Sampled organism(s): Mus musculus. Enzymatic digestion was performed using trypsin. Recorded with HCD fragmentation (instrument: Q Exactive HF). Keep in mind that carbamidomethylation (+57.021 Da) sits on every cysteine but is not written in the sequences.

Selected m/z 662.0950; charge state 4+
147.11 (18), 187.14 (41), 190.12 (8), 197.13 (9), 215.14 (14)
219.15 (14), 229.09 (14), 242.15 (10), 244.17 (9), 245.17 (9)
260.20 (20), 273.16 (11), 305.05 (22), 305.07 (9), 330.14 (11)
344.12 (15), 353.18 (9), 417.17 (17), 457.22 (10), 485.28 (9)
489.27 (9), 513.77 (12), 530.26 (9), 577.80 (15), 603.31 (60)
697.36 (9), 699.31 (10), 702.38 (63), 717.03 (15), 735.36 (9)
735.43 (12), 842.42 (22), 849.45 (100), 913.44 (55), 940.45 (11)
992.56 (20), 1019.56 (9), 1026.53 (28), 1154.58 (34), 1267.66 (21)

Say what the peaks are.
147.11	y1 +K
260.20	y2 +L
489.27	y4 +ND
603.31	y5 +N
702.38	y6 +V
849.45	y7 +F
1019.56	y9 +GL
215.14	b2 +TL
485.28	b4 +NR
697.36	b6 +PD
913.44	b8 +SE
457.22	b8 2+
1026.53	b9 +L
513.77	b9 2+
1154.58	b10 +Q
577.80	b10 2+
1267.66	b11 +L
842.42	b16 2+
197.13	b2-H2O
187.14	a2
229.09	int NN
242.15	int LQ
330.14	int TGNG
344.12	int NND

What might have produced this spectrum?
TLNRPDSELQLSTGNGLFVNNDLK [0.99]

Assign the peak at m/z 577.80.
The annotation at m/z 577.80 is b10 2+, which stands for the first 10 residues (TLNRPDSELQ), charge 2+.

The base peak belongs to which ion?
The identity of the m/z 849.45 peak is y7: the last 7 residues (FVNNDLK), charge 1+.